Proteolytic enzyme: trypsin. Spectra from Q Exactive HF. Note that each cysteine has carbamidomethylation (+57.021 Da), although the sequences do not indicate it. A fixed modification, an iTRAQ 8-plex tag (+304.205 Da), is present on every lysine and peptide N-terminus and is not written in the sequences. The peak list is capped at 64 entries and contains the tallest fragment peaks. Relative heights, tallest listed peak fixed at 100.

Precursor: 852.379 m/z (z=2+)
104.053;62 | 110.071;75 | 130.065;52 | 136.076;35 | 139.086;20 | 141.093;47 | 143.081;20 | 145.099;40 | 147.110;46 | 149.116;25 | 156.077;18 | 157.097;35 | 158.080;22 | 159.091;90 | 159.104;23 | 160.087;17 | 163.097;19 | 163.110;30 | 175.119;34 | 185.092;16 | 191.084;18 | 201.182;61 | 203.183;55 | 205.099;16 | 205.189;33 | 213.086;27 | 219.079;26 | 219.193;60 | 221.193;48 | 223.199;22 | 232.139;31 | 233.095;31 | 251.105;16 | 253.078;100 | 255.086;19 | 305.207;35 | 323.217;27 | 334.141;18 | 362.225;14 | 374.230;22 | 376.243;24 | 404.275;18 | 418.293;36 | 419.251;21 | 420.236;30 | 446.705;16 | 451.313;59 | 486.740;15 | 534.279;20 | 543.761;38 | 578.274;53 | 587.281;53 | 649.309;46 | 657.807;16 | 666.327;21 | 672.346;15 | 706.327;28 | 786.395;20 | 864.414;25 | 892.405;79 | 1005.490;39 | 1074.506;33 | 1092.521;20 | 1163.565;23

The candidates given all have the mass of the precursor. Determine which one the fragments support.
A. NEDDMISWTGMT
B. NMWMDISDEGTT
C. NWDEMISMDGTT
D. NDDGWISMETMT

NDDGWISMETMT, option D.

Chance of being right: 99%
Ions assigned: 104.05 imm(M), 159.09 imm(W), 233.10 y2-H2O, 251.11 y2, 334.14 y3-H2O, 419.25 b1, 534.28 b2, 649.31 b3, 706.33 b4, 864.41 a5, 892.41 b5, 1005.49 b6, 1074.51 b7-H2O, 1092.52 b7